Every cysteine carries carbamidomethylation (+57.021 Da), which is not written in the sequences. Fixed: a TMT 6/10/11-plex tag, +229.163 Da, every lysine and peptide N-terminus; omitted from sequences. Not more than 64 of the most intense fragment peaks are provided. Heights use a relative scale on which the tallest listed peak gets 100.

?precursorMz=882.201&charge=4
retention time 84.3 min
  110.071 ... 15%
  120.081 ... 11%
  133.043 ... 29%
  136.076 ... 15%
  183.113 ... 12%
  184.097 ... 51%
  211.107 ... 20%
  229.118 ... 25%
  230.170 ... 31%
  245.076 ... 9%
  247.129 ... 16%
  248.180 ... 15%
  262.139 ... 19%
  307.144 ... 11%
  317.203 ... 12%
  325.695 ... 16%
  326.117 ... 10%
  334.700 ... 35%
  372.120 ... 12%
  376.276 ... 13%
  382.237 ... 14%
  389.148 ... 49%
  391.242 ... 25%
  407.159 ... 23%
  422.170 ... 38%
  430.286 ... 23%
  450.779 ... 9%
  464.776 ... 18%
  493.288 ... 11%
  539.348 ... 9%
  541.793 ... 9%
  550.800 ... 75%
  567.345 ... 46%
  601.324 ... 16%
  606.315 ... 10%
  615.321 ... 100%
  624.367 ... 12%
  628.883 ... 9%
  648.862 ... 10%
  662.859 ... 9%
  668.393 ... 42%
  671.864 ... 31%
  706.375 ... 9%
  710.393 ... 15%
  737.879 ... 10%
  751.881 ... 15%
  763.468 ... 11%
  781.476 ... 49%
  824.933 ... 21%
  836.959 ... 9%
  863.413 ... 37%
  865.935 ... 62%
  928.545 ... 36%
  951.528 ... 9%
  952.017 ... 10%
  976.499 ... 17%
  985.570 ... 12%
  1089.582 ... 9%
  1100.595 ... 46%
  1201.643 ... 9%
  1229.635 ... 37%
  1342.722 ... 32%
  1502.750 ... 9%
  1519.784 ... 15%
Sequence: ITCSGDLLDEQYTQWYQQKPGQGPVR (prob. 60%) / other (prob. 40%)
Annotated peaks: Imm-C(cam) (133.043); Imm-Y (136.076); intact tag (230.170); y7 (710.393); y12^2+ (836.959); b6 (863.413); b7 (976.499); b8 (1089.582)

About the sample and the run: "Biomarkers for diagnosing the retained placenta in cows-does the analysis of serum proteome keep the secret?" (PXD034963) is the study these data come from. Sample: Bos taurus. Conditions of this sample: material: serum; time: 12-24 h after calving; mixed groups: retained placenta and physiologic puerperium samples plus pooled internal standard. Proteins were digested with trypsin. MS instrument: Q Exactive.